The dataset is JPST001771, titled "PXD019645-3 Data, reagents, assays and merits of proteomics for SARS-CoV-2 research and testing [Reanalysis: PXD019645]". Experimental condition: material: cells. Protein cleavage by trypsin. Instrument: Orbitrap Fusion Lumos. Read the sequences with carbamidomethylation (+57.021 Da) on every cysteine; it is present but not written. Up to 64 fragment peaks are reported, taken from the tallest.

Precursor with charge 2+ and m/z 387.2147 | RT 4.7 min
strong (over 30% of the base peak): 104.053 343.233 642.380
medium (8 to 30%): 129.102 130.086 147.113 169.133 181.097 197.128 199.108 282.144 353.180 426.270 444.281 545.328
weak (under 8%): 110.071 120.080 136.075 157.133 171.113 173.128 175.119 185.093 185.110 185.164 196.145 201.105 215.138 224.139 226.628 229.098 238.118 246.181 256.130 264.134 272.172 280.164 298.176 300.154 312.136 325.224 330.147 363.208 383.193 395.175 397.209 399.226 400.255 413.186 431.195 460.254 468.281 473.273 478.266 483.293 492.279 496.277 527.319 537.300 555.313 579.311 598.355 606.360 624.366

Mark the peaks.
147.113: y1
246.181: y2
343.233: y3
444.281: y4
545.328: y5
642.380: y6
229.098: b2
330.147: b3
431.195: b4
129.102: y1-H2O
130.086: y1-NH3
325.224: y3-H2O
426.270: y4-H2O
527.319: y5-H2O
624.366: y6-H2O
312.136: b3-H2O
413.186: b4-H2O
201.105: a2
169.133: internal-PV-CO
171.113: internal-PT-CO
181.097: internal-PT-H2O
197.128: internal-PV
199.108: internal-PT
280.164: internal-TPV-H2O
282.144: internal-PTT-H2O
298.176: internal-TPV
300.154: internal-PTT
397.209: internal-PTTP
496.277: internal-PTTPV
104.053: immonium M

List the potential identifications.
{"MPTTPVK": 0.99}

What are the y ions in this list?
y1, y2, y3, y4, y5 and y6.

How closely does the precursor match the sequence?
The expected m/z is 387.2149, making the error -0.6 ppm.

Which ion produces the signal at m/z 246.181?
m/z 246.181 is labelled y2, which refers to the last 2 residues (VK), charge 1+.

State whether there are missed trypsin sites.
Zero missed sites.